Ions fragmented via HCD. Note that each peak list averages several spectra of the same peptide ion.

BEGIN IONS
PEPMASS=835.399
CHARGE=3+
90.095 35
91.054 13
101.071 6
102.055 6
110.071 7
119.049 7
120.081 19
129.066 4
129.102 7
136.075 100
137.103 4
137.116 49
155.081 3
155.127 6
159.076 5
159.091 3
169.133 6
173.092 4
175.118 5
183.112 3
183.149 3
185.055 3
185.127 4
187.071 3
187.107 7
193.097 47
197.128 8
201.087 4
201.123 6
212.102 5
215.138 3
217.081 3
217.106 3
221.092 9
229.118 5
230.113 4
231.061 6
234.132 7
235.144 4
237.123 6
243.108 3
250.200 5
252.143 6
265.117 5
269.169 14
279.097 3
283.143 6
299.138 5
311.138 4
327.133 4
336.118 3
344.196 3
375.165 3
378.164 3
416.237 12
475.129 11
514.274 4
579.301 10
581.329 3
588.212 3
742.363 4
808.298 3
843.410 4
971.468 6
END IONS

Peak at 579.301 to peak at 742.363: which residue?
That is a gap of 163.062, so it matches tyrosine (Y) (residue mass 163.063).

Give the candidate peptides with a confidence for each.
GYDDEDILK(+8.01)YVDVGATYYFNK(+8.01), 0.99

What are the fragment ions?
101.071 internal-GA-CO, 102.055 imm(E), 120.081 imm(F), 129.066 internal-GA, 136.075 imm(Y), 137.116 y1-H2O, 155.081 internal-AT-H2O, 155.127 y1, 173.092 internal-AT, 193.097 a2, 201.123 internal-DI-CO, 212.102 internal-GAT-H2O, 221.092 b2, 229.118 internal-DI, 230.113 internal-GAT, 231.061 internal-DD, 237.123 internal-TY-CO, 250.200 internal-LK(+8.01), 252.143 y2-NH3, 265.117 internal-TY, 269.169 y2, 279.097 internal-YD, 283.143 internal-YF-CO, 299.138 internal-YY-CO, 311.138 internal-YF, 327.133 internal-YY, 336.118 b3, 378.164 internal-YVD, 416.237 y3, 475.129 internal-DDED, 514.274 internal-K(+8.01)YVD, 579.301 y4, 742.363 y5, 808.298 b7, 843.410 y6, 971.468 y8

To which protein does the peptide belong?
Outer membrane porin C (ompC, P06996), residues 309 to 329.

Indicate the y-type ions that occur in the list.
y1, y2, y3, y4, y5, y6 and y8.